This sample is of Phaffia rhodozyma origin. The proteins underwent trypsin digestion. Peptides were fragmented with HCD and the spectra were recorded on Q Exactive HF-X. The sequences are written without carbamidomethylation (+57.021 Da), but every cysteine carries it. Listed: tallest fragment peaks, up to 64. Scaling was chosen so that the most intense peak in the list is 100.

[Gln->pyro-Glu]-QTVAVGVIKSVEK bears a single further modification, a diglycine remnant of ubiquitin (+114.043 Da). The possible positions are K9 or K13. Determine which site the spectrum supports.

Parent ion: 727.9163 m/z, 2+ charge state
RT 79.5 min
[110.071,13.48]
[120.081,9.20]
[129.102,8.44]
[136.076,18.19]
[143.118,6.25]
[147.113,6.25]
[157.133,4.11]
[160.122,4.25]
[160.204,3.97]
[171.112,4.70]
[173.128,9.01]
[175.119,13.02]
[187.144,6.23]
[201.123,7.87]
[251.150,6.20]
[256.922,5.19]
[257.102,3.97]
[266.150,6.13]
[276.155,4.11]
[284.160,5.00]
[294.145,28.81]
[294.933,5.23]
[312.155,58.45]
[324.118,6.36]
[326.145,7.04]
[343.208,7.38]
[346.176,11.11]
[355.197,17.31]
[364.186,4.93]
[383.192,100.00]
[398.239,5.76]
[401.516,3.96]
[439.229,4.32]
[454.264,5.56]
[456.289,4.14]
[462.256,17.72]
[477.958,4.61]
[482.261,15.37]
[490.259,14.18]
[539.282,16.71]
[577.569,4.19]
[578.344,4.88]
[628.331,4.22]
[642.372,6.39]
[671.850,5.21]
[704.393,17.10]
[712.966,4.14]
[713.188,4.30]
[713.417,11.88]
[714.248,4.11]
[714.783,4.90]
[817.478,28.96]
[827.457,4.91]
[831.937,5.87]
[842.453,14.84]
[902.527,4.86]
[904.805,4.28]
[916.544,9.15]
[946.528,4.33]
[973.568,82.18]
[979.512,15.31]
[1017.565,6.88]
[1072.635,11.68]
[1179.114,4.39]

The observation of y1 at 147.113, y2 at 276.155 and y4 at 462.256 is consistent with K9 and inconsistent with K13. The residue carrying it is K9: [Gln->pyro-Glu]-QTVAVGVIK[GG]SVEK.

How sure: 99%
Interpreted peaks: y1-H2O 129.102, int VA-CO 143.118, y1 147.113, int VA 171.112, int TV-CO 173.128, int TV 201.123, y2 276.155, a3 284.160, b3-H2O 294.145, b3 312.155, a4 355.197, b4 383.192, a5 454.264, y4 462.256, b5 482.261, b6 539.282, y5 704.393, y6 817.478, y7 916.544, y8 973.568, y9 1072.635